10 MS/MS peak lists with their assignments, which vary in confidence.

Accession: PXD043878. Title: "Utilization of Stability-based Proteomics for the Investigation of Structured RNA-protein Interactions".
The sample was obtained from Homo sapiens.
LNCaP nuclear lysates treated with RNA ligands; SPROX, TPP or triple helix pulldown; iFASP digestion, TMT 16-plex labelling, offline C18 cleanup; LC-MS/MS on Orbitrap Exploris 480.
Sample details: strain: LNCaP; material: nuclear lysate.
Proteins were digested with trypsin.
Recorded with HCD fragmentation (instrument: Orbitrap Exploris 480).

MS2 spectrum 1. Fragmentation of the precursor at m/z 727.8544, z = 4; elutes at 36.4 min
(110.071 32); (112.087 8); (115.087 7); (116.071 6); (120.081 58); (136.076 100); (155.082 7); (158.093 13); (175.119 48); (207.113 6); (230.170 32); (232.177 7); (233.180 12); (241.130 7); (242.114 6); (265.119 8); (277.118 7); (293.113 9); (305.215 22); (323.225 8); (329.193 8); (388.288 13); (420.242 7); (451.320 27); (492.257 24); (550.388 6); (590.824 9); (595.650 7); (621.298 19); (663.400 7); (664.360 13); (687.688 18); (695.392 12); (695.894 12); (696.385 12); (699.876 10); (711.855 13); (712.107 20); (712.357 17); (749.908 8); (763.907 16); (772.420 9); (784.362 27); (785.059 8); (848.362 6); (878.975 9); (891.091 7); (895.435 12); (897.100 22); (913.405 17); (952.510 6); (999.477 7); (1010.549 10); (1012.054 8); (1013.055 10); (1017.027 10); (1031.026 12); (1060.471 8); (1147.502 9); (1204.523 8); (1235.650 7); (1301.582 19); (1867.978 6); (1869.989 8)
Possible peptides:
1. [+304.2071]-EREQPPRFAQPGSFEYEYAM[+15.9949]R	90%
Calculated mass: 2907.3935 Da
Error: -1.7 ppm
Intensity explained: 59%
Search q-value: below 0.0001
Source protein: Non-POU domain-containing octamer-binding protein (NONO, Q15233)
Position in protein: 250-270
Measured neutral mass: 2907.388 Da
Residues whose order the peaks leave open: E1-Q10, P11-S13, F14-E15, Y16-E17, Y18-M20
Labelled peaks:
y1 175.119
y6 848.362
b10^2+ 772.420
b13^3+ 595.650
b15^2+ 1031.026
b15^3+ 687.688
b17^3+ 785.059
y1-NH3 158.093
y3-CH4SO 329.193
y4-CH4SO 492.257
y5-CH4SO 621.298
y6-CH4SO 784.362
y7-CH4SO 913.405
y8-CH4SO 1060.471
y9-CH4SO 1147.502
y10-CH4SO 1204.523
y11-CH4SO 1301.582
b7-NH3^2+ 590.824
b8-NH3^2+ 664.360
b9-NH3^2+ 699.876
b10-NH3^2+ 763.907
parent-CH4SO^4+ 711.855
PGS internal 242.114
imm. R-NH3 112.087
imm. F 120.081
imm. Y 136.076
tag ion 305.215
parent-CH4SO^4+ iso1 712.107
parent-CH4SO^4+ iso2 712.357

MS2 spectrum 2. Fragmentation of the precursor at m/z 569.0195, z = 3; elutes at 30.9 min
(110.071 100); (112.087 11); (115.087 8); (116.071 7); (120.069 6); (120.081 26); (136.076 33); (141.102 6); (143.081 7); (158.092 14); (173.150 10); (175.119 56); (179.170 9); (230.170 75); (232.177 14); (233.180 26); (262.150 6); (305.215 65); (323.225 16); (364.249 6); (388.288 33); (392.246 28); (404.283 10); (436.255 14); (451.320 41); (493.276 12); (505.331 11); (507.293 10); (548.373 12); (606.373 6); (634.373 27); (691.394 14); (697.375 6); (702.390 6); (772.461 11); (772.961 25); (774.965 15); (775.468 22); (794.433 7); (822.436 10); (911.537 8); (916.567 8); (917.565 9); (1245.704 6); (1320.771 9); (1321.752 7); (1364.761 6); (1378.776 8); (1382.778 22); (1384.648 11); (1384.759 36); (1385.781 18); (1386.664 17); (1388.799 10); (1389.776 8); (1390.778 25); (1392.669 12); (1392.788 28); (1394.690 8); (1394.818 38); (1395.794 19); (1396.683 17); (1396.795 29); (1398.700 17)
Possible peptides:
1. [+304.2071]-SLEGMK[+304.2071]K[+304.2071]	90%
Calculated mass: 1704.0426 Da
Error: -3.5 ppm
Intensity explained: 17%
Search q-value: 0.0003
Source protein: Suppressor of SWI4 1 homolog (PPAN, Q9NQ55)
Position in protein: 347-353
Measured neutral mass: 1704.037 Da
Residues whose order the peaks leave open: none
Labelled peaks:
y1 451.320
b1 392.246
b2 505.331
b3 634.373
b4 691.394
b5 822.436
a1 364.249
a3 606.373
tag ion 305.215

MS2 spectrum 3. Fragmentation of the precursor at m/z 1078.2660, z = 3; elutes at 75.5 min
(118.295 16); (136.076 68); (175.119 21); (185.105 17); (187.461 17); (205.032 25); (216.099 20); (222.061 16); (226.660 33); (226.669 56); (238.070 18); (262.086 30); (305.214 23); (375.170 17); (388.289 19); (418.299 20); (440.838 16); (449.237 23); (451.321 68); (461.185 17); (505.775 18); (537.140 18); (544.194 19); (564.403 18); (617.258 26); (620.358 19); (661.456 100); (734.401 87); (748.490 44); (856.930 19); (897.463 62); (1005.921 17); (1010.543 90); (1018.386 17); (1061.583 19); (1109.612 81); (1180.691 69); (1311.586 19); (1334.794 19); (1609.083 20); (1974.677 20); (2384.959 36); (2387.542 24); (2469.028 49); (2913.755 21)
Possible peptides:
1. [+304.2071]-ESVNYLVSQQNM[+15.9949]LLIPTSFSPLK[+304.2071]	90%
Calculated mass: 3231.7710 Da
Error: +1.6 ppm
Intensity explained: 54%
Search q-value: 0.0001
Source protein: Protein NipSnap homolog 3A (NIPSNAP3A, Q9UFN0)
Position in protein: 225-247
Measured neutral mass: 3231.776 Da
Residues whose order the peaks leave open: E1-V3, S8-I15, P16-F19
Labelled peaks:
y1 451.321
y2 564.403
y3 661.456
y4 748.490
y8 1180.691
b3 620.358
b4 734.401
b5 897.463
b6 1010.543
b7 1109.612
SQ internal 216.099
NM[+15.9949] internal 262.086
NM[+15.9949]L internal 375.170
imm. Y 136.076
tag ion 305.214

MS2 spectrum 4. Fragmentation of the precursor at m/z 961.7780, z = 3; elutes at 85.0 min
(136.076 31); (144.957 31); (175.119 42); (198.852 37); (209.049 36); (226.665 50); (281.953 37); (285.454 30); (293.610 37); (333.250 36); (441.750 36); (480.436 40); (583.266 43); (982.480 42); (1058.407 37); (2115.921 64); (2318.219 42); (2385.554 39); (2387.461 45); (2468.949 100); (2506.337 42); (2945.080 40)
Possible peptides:
1. [+42.0106]-MDPLRAQQLAAELEVEM[+15.9949]MADMYNR	35%
2. [+42.0106]-MDPLRAQQLAAELEVEMM[+15.9949]ADMYNR	25%
Measured neutral mass: 2882.312 Da
Labelled peaks for the first candidate:
y1 175.119
y4 583.266
b8 982.480
imm. Y 136.076

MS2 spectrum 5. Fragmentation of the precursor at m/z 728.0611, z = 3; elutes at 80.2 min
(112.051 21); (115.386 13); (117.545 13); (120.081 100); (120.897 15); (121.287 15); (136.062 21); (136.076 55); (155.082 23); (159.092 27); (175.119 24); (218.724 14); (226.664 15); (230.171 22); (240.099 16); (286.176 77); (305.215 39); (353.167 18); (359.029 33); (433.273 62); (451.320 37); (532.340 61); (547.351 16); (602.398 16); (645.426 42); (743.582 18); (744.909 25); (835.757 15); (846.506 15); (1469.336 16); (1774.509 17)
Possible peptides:
1. [+304.2071]-QVLSNTLDNIAYIM[+15.9949]PGL	90%
Calculated mass: 2181.1676 Da
Error: -2.8 ppm
Intensity explained: 39%
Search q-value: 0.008
Source protein: HMG domain-containing protein 4 (HMGXB4, Q9UGU5)
Position in protein: 585-601
Measured neutral mass: 2181.161 Da
Residues whose order the peaks leave open: S4-N5, T6-M14, P15-L17
Labelled peaks:
y3 286.176
b1 433.273
b2 532.340
b3 645.426
b5 846.506
imm. Y 136.076
tag ion 305.215

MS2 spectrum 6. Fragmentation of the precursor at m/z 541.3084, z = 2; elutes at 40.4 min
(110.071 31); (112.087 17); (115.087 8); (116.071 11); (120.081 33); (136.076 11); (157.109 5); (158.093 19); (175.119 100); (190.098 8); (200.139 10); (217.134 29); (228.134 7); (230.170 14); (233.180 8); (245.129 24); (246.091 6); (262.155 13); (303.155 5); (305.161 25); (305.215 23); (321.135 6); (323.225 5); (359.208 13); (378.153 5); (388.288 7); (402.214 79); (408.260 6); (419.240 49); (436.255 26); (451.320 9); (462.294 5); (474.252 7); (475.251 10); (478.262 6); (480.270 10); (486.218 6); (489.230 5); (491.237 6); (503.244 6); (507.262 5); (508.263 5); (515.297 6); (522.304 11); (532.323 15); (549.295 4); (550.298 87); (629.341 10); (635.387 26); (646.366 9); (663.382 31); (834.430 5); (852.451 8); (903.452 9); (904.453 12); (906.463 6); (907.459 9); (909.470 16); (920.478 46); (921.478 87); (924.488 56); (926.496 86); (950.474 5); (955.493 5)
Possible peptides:
1. [+304.2071]-MGAVFPR	70%
2. [+304.2071]-MGAVPFR	10%
Measured neutral mass: 1080.602 Da
Labelled peaks for the first candidate:
y1 175.119
y3 419.240
y6 646.366
b1 436.255
b4 663.382
y1-H2O 157.109
y1-NH3 158.093
y3-NH3 402.214
y6-NH3 629.341
a1 408.260
a4 635.387
GAV internal 228.134
imm. R-NH3 112.087
imm. F 120.081
tag ion 305.215

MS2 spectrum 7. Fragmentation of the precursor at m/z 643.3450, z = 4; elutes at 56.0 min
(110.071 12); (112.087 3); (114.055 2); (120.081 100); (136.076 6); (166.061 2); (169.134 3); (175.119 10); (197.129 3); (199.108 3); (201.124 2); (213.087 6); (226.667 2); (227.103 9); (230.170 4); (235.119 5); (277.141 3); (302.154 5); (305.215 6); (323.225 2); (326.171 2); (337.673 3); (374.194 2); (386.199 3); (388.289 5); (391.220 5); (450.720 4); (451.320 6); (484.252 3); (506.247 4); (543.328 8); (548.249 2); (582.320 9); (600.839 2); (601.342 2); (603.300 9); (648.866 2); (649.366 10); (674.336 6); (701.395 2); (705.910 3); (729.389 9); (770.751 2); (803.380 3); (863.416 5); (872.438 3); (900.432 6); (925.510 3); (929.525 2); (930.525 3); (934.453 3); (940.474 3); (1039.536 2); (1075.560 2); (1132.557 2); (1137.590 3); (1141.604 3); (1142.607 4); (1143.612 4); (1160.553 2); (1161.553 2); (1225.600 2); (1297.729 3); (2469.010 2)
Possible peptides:
1. [+42.0106]-AFPHRPDAPELPDFSMLK[+304.2071]R	99%
Calculated mass: 2569.3436 Da
Error: +2.8 ppm
Intensity explained: 64%
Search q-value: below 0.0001
Source protein: Vacuolar protein sorting-associated protein 33B (VPS33B, Q9H267)
Position in protein: 2-20
Measured neutral mass: 2569.351 Da
Residues whose order the peaks leave open: P3-R5, P6-D7, P9-E10, F14-K18
Labelled peaks:
y1 175.119
y6^2+ 543.328
y7^2+ 600.839
y8 1297.729
y8^2+ 649.366
y9^2+ 705.910
y17^3+ 770.751
b1 114.055
b5^2+ 326.171
b7 863.416
b8 934.453
b10 1160.553
a10 1132.557
PE-CO internal 199.108
PD internal 213.087
PE internal 227.103
PH internal 235.119
PHR internal 391.220
HRPD internal 506.247
PHRPD internal 603.300
PHRPDA internal 674.336
imm. H 110.071
imm. R-NH3 112.087
imm. F 120.081
tag ion 305.215
y7^2+ iso1 601.342
b10 iso1 1161.553

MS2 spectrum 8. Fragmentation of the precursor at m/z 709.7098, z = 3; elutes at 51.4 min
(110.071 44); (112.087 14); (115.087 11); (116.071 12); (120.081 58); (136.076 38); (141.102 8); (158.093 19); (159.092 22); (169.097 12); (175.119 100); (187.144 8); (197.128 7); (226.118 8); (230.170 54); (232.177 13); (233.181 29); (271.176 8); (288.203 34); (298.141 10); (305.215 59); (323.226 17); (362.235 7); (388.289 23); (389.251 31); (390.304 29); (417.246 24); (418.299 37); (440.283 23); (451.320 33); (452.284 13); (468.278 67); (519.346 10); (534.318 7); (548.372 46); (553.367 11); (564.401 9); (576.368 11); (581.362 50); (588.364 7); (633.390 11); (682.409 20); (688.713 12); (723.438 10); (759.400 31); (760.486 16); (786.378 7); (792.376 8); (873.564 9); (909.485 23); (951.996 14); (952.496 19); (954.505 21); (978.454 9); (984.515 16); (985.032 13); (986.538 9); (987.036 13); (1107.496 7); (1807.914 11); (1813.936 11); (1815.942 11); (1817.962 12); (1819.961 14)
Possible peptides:
1. [+304.2071]-IM[+15.9949]SVIREWGSGSDTLR	90%
Calculated mass: 2126.1115 Da
Error: -1.8 ppm
Intensity explained: 27%
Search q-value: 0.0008
Source protein: Sarcoplasmic/endoplasmic reticulum calcium ATPase 2 (ATP2A2, P16615)
Position in protein: 544-559
Measured neutral mass: 2126.108 Da
Residues whose order the peaks leave open: M2-D13
Labelled peaks:
y1 175.119
y2 288.203
y3 389.251
b1 418.299
y1-NH3 158.093
y2-NH3 271.176
b3-CH4SO 588.364
a1 390.304
imm. R-NH3 112.087
imm. W 159.092
tag ion 305.215

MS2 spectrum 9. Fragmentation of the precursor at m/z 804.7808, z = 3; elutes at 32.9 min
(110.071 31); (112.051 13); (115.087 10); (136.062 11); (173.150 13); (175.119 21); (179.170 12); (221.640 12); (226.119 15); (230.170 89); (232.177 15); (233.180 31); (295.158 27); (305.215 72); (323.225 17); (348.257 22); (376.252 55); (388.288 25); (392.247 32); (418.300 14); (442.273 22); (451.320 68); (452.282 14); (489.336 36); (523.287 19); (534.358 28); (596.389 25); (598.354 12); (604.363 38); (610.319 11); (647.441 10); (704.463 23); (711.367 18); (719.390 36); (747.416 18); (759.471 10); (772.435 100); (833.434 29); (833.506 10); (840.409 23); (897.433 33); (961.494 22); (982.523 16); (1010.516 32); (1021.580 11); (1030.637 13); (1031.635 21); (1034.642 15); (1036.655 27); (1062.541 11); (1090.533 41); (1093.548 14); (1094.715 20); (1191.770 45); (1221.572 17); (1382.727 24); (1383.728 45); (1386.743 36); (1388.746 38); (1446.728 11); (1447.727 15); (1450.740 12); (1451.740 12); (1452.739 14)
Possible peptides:
1. [+304.2071]-AIDDNQEMPPNK[+304.2071]K[+304.2071]	99%
Calculated mass: 2411.3300 Da
Error: -3.9 ppm
Intensity explained: 33%
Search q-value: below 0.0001
Source protein: THO complex subunit 2 (THOC2, Q8NI27)
Position in protein: 912-924
Measured neutral mass: 2411.321 Da
Residues whose order the peaks leave open: P10-K12
Labelled peaks:
y1 451.320
y4 1094.715
y5 1191.770
y5^2+ 596.389
b1 376.252
b2 489.336
b3 604.363
b4 719.390
b5 833.434
b6 961.494
b7 1090.533
b8 1221.572
a1 348.257
a7 1062.541
tag ion 305.215

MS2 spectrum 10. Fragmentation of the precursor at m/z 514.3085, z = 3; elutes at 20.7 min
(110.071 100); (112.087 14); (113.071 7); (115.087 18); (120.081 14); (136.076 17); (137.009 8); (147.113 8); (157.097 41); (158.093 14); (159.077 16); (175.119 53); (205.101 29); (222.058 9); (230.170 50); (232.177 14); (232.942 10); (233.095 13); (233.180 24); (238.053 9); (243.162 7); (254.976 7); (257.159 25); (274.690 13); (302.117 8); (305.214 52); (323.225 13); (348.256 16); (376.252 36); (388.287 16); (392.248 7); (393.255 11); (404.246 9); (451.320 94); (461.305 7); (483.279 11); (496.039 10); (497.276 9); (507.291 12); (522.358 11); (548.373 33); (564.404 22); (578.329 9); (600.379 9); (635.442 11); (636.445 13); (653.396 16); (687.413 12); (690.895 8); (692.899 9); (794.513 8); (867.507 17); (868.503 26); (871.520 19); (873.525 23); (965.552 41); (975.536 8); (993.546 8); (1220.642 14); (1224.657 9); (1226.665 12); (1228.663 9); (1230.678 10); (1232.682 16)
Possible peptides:
1. [+304.2071]-RGVSMGTPK[+304.2071]	90%
Calculated mass: 1539.9052 Da
Error: -1.0 ppm
Intensity explained: 24%
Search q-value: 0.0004
Source protein: Cation-independent mannose-6-phosphate receptor (IGF2R, P11717)
Position in protein: 1768-1776
Measured neutral mass: 1539.904 Da
Residues whose order the peaks leave open: R1-T7
Labelled peaks:
y1 451.320
y2 548.373
y2^2+ 274.690
b7 993.546
b7^2+ 497.276
b3-NH3 600.379
b4-NH3 687.413
b7-H2O 975.536
a7 965.552
imm. R-NH3 112.087
tag ion 305.214